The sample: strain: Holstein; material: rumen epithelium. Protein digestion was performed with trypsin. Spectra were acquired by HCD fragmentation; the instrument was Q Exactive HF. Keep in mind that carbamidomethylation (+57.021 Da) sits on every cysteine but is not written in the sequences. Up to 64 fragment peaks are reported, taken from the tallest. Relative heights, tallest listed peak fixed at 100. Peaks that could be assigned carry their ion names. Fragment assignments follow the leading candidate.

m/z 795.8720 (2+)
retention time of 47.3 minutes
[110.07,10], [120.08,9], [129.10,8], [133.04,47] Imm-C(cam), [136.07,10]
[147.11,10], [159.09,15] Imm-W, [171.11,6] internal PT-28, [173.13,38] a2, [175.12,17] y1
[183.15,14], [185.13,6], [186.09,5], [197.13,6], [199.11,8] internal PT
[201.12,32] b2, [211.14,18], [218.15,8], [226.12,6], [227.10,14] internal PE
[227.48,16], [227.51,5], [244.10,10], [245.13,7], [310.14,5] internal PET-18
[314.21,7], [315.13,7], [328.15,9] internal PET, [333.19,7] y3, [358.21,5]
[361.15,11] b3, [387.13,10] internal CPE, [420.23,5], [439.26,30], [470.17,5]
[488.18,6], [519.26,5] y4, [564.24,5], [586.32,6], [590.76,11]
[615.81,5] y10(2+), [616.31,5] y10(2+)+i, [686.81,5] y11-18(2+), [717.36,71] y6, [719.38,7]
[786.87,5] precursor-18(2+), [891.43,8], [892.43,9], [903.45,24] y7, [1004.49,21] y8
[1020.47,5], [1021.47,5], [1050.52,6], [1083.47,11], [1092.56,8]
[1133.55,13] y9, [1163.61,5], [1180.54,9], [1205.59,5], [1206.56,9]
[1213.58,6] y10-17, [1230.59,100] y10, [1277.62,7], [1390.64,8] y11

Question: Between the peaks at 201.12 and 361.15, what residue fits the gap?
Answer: The residue mass of cysteine (C) with carbamidomethylation is 160.03, which matches the gap of 160.03.

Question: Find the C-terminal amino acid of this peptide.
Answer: R, arginine.

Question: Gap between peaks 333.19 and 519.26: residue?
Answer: The step is 186.07; tryptophan (W) has residue mass 186.08 and matches it.

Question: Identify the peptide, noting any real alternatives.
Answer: {"SLCPETWPTWTGR": "almost certain, 99%"}

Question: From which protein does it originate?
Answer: Unconventional myosin-Ic (MYO1C, Q27966), residues 677 to 689.

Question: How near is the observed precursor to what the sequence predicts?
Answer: The calculated m/z is 795.8721, so the error is -0.1 ppm.

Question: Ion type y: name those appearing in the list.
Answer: y1, y3, y4, y6, y7, y8, y9, y10 and y11.